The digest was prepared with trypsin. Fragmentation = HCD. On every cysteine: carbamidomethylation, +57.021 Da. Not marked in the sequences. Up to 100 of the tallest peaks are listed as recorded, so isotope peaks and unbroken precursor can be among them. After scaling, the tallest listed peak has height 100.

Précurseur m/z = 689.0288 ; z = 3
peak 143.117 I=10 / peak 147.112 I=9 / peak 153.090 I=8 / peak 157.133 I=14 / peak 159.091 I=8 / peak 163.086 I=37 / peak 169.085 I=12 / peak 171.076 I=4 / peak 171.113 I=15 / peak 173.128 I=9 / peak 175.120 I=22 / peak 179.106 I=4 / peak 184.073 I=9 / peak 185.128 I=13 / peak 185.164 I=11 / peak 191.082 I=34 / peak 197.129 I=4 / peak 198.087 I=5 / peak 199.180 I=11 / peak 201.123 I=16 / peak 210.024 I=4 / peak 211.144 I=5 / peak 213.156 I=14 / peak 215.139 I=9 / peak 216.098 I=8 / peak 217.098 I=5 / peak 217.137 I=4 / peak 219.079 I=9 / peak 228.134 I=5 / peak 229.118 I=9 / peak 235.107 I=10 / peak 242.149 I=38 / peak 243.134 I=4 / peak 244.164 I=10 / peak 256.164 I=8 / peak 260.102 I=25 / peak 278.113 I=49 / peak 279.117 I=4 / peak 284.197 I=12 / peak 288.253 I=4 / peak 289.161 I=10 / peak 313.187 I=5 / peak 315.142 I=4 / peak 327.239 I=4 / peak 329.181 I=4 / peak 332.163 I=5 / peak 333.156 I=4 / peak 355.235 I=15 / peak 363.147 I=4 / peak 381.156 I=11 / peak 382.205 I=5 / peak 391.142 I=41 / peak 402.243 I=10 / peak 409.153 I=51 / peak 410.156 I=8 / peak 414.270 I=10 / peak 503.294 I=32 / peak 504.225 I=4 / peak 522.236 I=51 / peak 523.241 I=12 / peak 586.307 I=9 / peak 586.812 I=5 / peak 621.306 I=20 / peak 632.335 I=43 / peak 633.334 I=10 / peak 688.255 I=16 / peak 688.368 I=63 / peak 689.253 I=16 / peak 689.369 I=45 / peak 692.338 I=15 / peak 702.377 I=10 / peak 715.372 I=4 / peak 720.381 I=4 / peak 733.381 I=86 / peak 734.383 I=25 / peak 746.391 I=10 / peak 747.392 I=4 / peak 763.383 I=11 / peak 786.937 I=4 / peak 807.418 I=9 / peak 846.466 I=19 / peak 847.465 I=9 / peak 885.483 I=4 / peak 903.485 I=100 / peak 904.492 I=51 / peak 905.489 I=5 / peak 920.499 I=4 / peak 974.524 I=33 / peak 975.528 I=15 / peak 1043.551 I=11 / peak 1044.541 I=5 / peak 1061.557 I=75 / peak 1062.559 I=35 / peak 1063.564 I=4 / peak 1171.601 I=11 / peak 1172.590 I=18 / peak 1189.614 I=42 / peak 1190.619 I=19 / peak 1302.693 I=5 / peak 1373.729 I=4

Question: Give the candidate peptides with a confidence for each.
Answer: (carb)-FSMLVAAIQSAGLTETLNR
Match probability: 99%

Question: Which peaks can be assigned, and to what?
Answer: 143.117 -> int(VA-CO) | 157.133 -> int(AI-CO) | 163.086 -> a1 | 171.113 -> int(VA) | 175.120 -> y1 | 185.128 -> int(AI) | 191.082 -> b1 | 197.129 -> int(LT-H2O) | 198.087 -> int(QS-H2O) | 215.139 -> int(LT) | 216.098 -> int(QS) | 219.079 -> int(SM) | 228.134 -> int(LN) | 242.149 -> int(IQ) | 256.164 -> int(AAI) | 260.102 -> b2-H2O | 278.113 -> b2 | 279.117 -> b2 isotope | 284.197 -> int(LVA) | 289.161 -> y2 | 313.187 -> int(AIQ) | 329.181 -> int(IQS) | 332.163 -> int(SML) | 355.235 -> int(LVAA) | 381.156 -> a3 | 391.142 -> b3-H2O | 402.243 -> y3 | 409.153 -> b3 | 410.156 -> b3 isotope | 503.294 -> y4 | 504.225 -> b4-H2O | 522.236 -> b4 | 523.241 -> b4 isotope | 586.307 -> y11-H2O++ | 586.812 -> y11-H2O++ isotope | 621.306 -> b5 | 632.335 -> y5 | 633.334 -> y5 isotope | 692.338 -> b6 | 715.372 -> y6-H2O | 733.381 -> y6 | 734.383 -> y6 isotope | 763.383 -> b7 | 846.466 -> y7 | 847.465 -> y7 isotope | 885.483 -> y8-H2O | 903.485 -> y8 | 904.492 -> y8 isotope | 905.489 -> y8 2nd isotope | 974.524 -> y9 | 975.528 -> y9 isotope | 1043.551 -> y10-H2O | 1044.541 -> y10-NH3 | 1061.557 -> y10 | 1062.559 -> y10 isotope | 1063.564 -> y10 2nd isotope | 1171.601 -> y11-H2O | 1172.590 -> y11-NH3 | 1189.614 -> y11 | 1190.619 -> y11 isotope | 1302.693 -> y12 | 1373.729 -> y13